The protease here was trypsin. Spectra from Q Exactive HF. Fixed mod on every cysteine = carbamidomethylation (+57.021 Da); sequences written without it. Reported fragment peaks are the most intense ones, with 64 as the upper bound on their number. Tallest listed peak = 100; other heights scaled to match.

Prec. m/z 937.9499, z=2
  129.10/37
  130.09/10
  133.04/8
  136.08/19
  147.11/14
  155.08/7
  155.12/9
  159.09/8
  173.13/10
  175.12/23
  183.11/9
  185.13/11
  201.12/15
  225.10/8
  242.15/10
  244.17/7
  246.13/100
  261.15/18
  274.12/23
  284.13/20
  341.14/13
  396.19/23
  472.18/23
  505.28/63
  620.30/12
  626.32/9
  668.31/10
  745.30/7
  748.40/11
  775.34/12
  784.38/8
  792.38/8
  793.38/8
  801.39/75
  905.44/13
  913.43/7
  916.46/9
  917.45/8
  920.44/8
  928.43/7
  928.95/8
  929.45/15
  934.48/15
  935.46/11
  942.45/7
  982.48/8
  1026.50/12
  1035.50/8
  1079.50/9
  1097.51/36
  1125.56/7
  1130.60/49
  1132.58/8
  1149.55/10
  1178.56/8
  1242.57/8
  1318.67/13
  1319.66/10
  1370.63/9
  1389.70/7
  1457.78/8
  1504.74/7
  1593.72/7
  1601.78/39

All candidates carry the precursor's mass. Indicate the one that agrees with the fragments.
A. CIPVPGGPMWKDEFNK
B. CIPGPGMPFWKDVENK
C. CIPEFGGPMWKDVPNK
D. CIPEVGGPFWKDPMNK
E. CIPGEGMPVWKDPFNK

Candidate E: CIPGEGMPVWKDPFNK. Totals of matched b and y ions: 7 for A, 6 for B, 6 for C, 6 for D and 14 for E.

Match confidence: very high
Ions assigned: y1-H2O+ 129.10, y1-NH3+ 130.09, a1+ 133.04, y1+ 147.11, int. PG 155.08, imm W 159.09, a2+ 246.13, y2+ 261.15, b2+ 274.12, int. PGE 284.13, int. PGEG 341.14, int. PGEGM 472.18, y4+ 505.28, y5+ 620.30, b7+ 745.30, y6+ 748.40, y14-H2O++ 792.38, y14++ 801.39, y7-H2O+ 916.46, y7-NH3+ 917.45, prec-H2O++ 928.95, prec-NH3++ 929.45, y7+ 934.48, y9+ 1130.60, y11+ 1318.67, b12+ 1370.63, y13+ 1504.74, y14+ 1601.78